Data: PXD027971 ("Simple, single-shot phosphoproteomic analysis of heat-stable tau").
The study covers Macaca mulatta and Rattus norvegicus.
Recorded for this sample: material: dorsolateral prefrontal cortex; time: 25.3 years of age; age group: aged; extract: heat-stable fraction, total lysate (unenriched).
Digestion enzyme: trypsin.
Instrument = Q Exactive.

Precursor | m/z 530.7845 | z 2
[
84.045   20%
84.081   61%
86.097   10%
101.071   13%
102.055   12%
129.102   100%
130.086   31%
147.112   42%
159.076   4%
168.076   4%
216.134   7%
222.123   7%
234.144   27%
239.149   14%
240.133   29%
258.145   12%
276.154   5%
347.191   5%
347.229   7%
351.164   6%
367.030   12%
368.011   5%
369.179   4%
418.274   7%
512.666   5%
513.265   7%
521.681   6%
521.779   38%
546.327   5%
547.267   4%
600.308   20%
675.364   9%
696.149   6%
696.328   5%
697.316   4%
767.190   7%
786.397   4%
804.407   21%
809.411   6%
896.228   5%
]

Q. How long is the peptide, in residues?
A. Length: 9 residues.

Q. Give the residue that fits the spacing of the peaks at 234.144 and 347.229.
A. The interval measures 113.085 and matches leucine or isoleucine (L/I), residue mass 113.084.

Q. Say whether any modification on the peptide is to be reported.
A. Modifications to report: none.

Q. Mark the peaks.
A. 84.045 = immonium E-H2O; 84.081 = immonium K-NH3; 86.097 = immonium L/I; 101.071 = a1; 102.055 = immonium E; 129.102 = y1-H2O; 130.086 = y1-NH3; 147.112 = y1; 216.134 = y2-H2O; 234.144 = y2; 239.149 = b2-H2O; 240.133 = b2-NH3; 258.145 = internal KE; 347.229 = y3; 369.179 = b3-NH3; 521.779 = precursor-H2O++; 546.327 = y5; 675.364 = y6; 696.328 = b6-H2O; 697.316 = b6-NH3; 786.397 = y7-H2O; 804.407 = y7; 809.411 = b7-H2O

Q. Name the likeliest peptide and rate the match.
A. QKEEQALSK [secure]

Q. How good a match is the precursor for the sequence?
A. That is an error of -1.5 ppm, since the calculated m/z is 530.7853.